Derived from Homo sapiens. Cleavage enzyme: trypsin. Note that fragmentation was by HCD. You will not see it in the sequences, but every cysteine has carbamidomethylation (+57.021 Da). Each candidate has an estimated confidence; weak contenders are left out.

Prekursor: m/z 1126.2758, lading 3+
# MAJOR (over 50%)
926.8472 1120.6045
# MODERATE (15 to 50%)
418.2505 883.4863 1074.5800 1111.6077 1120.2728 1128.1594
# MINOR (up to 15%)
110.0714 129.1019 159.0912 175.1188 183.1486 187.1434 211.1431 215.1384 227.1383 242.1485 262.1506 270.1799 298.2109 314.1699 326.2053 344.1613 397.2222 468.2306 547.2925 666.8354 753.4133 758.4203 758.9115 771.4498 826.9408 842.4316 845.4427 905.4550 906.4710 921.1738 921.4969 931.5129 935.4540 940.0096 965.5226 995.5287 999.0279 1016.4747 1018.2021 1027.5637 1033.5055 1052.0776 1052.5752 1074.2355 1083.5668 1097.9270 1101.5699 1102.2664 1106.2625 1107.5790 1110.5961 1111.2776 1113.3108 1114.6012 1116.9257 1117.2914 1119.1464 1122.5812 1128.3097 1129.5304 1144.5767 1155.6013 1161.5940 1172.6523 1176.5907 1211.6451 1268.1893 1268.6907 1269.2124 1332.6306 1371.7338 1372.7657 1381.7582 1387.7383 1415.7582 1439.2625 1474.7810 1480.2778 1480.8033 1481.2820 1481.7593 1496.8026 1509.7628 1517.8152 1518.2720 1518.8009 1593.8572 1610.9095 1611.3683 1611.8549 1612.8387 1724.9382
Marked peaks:
precursor-NH3+++ 1120.6045
y18++ 1111.6077
precursor-H2O+++ 1120.2728
y14++ 883.4863
y3 418.2505
b15 1611.8549
b11 1155.6013
b2 227.1383
y4 547.2925
b12 1268.6907
y1 175.1188
b19++ isotope 1052.5752
b18++ 995.5287
y2 262.1506
b3 326.2053
b16 1724.9382
imm H 110.0714
y26-NH3++ 1517.8152
b25++ 1415.7582
y9-NH3 1144.5767
y13++ 826.9408
b19++ 1052.0776
b26++ 1480.2778
y12++ 758.4203
y7 905.4550
y8 1033.5055
b8 842.4316
b17++ 931.5129
b13 1381.7582
int. QL 242.1485
y21++ 1268.1893
y9 1161.5940
y20++ 1211.6451
y8-NH3 1016.4747
b21++ 1172.6523
b15-H2O 1593.8572
int. IAE 314.1699
int. LT 215.1384
int. LT-CO 187.1434
a3 298.2109
y11 1387.7383
Putative peptide: (ac)-ALVSADSRIAELLTELHQLIKQTQEERSR (high)
Modified residues: acetylation on the N-terminus
Elemental formula: C144H246N44O49
Calculated monoisotopic mass: 3375.8110 Da
Explained intensity: 50%
Source protein: SAGA-associated factor 29 (SGF29, Q96ES7)
Residues: 2-30
Measured neutral mass: 3375.806 Da
Residues the ladder does not order: A1-L2, S4-R8, A10-E11, T14-E15, T23-E25